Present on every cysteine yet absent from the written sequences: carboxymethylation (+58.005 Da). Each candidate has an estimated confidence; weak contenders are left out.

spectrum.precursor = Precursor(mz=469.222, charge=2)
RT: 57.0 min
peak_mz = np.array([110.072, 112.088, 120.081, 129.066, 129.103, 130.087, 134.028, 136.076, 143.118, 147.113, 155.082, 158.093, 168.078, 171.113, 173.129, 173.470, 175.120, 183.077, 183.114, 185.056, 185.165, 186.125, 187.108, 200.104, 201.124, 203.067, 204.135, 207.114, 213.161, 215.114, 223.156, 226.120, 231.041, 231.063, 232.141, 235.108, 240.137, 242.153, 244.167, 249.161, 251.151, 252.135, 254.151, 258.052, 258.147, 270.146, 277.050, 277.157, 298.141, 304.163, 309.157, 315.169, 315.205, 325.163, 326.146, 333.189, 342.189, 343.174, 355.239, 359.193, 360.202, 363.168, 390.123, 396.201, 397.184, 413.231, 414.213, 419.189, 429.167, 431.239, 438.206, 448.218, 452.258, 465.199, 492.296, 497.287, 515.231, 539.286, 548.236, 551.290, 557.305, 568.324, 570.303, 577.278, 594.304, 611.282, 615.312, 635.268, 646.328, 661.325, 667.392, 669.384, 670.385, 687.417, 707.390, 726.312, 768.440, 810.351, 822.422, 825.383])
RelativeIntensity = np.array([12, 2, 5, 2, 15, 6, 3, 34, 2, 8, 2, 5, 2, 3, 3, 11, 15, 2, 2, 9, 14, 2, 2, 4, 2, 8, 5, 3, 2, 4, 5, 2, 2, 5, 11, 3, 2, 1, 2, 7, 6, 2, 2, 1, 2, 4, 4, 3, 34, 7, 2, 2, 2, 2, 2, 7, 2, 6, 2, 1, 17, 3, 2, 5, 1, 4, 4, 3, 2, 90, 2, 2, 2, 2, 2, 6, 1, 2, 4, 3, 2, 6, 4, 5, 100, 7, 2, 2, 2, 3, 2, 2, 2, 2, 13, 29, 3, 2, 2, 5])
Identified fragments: 175.120 = y(1), 232.141 = y(2), 360.202 = y(3), 431.239 = y(4), 594.304 = y(5), 707.390 = y(6), 231.063 = b(2), 158.093 = y(1)-NH3, 215.114 = y(2)-NH3, 342.189 = y(3)-H2O, 343.174 = y(3)-NH3, 413.231 = y(4)-H2O, 414.213 = y(4)-NH3, 577.278 = y(5)-NH3, 203.067 = a(2), 173.129 = int SL-CO, 183.114 = int SL-H2O, 200.104 = int AQ, 201.124 = int SL, 207.114 = int YA-CO, 235.108 = int YA, 249.161 = int LY-CO, 277.157 = int LY, 363.168 = int YAQ, 112.088 = immonium R-NH3, 136.076 = immonium Y
Rank 1: (+27.99)-DSLYAQGR [75%]; else DS(+27.99)LYAQGR [10%]
Too few site-determining ions to place the modification firmly.
Protein: Ribosomal protein eL42-like (RPL36AL, Q969Q0)

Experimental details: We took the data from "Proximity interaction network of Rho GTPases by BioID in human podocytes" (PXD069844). Taxon: Homo sapiens. Recorded for this sample: material: immortalized podocytes, streptavidin pulldown; treatment: BioID bait Rac1; genotype: wild type. Digestion enzyme: trypsin. For these measurements the instrument was Orbitrap Fusion.